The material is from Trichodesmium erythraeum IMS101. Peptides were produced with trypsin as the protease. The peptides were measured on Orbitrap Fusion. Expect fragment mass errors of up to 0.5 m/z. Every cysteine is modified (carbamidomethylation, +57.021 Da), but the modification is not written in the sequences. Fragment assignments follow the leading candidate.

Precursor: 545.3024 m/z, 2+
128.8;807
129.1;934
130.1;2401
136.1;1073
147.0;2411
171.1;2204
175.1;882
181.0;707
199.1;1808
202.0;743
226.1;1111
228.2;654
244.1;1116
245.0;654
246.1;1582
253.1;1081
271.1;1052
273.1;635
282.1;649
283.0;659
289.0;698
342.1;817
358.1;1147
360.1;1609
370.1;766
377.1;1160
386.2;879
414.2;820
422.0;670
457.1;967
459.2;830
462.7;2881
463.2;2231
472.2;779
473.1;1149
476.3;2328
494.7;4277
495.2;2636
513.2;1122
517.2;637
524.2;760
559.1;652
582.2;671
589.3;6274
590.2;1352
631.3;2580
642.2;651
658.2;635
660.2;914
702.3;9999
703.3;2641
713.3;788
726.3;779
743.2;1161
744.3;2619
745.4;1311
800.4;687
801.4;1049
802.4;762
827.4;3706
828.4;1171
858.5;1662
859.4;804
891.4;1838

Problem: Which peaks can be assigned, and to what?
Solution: y9²⁺ (494.7) | b8-NH3 (827.4) | y7 (744.3) | y6 (631.3) | y1 (147.0) | a2 (171.1) | y8 (891.4) | b2 (199.1) | y2 (246.1) | y7 iso1 (745.4) | b8-NH3 iso1 (828.4) | y1-H2O (129.1) | b6 (660.2) | b4 (459.2) | b7-H2O (713.3) | y7-H2O (726.3) | b2-H2O (181.0) | y2-H2O (228.2) | b6-H2O (642.2) | y5 (517.2)

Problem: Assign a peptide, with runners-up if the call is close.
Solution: TPM[Oxidation]LNSALVK (0.99)

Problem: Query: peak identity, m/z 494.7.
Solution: m/z 494.7 is due to y9²⁺, that is, the last 9 residues (PMLNSALVK), charge 2+.

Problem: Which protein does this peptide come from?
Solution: NAD(P)H-quinone oxidoreductase subunit 2 (ndhB, Q111U1), residues 498 to 507.